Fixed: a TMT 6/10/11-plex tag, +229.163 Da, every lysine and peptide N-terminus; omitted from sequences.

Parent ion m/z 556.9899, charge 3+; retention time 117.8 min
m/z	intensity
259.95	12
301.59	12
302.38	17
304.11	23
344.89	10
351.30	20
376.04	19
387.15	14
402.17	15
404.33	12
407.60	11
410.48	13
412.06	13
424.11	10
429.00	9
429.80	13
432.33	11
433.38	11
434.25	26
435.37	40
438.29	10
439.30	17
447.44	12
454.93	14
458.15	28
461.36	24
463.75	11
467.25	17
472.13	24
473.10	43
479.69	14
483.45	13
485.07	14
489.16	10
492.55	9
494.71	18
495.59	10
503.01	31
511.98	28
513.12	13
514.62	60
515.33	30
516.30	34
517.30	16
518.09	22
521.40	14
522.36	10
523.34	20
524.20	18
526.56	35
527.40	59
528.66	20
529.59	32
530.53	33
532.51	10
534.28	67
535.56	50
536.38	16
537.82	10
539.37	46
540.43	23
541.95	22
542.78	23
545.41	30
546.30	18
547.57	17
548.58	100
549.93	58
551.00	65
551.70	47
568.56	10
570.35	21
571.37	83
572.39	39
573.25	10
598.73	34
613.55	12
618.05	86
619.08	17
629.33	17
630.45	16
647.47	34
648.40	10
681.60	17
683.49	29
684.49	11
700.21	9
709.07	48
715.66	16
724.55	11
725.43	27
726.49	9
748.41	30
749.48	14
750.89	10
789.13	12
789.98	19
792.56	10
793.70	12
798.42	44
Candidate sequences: {"DLLPGPVTLVMER": 0.99}
Monoisotopic mass: 1667.9483 Da
Mass error: -0.3 ppm
Backbone bonds with an ion: 7 of 12
Species: Homo sapiens
Order not fixed by the main ion series: D1-L3, P4-G5, P6-V7, E12-R13
Fragment matches: y2 = 304.11 | b7(2+) = 461.36 | y8(2+) = 473.10 | b8(2+) = 511.98 | y4 = 534.28 | y10(2+) = 549.93 | parent-H2O(3+) = 551.00 | b9(2+) = 568.56 | b3 = 571.37 | b3 13C = 572.39 | b10(2+) = 618.05 | y5 = 647.47 | y5 13C = 648.40 | b11(2+) = 683.49 | b5 = 725.43 | b5 13C = 726.49 | y6 = 748.41 | y6 13C = 749.48

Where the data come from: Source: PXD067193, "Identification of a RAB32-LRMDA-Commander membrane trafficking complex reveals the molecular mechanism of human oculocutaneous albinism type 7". Organism of origin: Homo sapiens. The sample: material: GFP-trap pulldown from cultured cells; treatment: GFP-trap pull-down; method: TMT 10plex, high-pH fractionated, SPS-MS3, Proteome Discoverer result file. Digestion: trypsin. The fragmentation method was CID. MS2 resolution: low (0.5 m/z tolerance).